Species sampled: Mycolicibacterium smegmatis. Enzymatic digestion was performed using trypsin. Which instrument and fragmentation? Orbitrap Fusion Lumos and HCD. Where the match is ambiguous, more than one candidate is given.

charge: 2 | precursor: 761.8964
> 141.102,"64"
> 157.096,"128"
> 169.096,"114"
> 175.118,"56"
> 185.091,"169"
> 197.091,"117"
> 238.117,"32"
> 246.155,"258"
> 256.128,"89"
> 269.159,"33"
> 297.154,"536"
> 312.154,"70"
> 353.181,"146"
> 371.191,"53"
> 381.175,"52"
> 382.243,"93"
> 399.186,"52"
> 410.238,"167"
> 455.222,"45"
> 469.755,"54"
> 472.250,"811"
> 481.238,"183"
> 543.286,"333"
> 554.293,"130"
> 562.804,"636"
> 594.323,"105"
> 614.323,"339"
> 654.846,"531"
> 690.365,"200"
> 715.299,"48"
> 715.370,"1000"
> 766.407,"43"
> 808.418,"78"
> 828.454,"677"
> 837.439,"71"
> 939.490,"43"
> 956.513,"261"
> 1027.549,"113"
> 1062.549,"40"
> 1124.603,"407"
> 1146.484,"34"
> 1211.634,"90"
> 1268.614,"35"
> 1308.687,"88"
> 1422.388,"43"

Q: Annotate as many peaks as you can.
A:
y1: 175.12
y2: 246.16
y4: 472.25
y5: 543.29
y6: 614.32
y7: 715.37
y8: 828.45
y9: 956.51
y10: 1027.55
y11: 1124.60
y11^2: 562.80
y12: 1211.63
y13: 1308.69
y13^2: 654.85
y14^2: 690.37
b3: 312.15
b4: 399.19
b8: 808.42
y4-NH3: 455.22
y9-NH3: 939.49
y9-H2O^2: 469.76
y11-NH3^2: 554.29
b2-H2O: 197.09
b4-H2O: 381.18
a4: 371.19
int AP-CO: 141.10
int PS-CO: 157.10
int AP: 169.10
int PS: 185.09
int APS-H2O: 238.12
int APS: 256.13
int PAQ: 297.15
int APSP: 353.18
int PAQI: 410.24
int PSPAQ: 481.24
int PSPAQI: 594.32

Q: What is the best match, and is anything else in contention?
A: (ac)-TAPSPAQITAAPEAR
Reliability: confident

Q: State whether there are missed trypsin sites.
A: There are none.

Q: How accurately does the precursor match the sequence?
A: The calculated m/z equals 761.8966; accordingly, the error equals -0.3 ppm.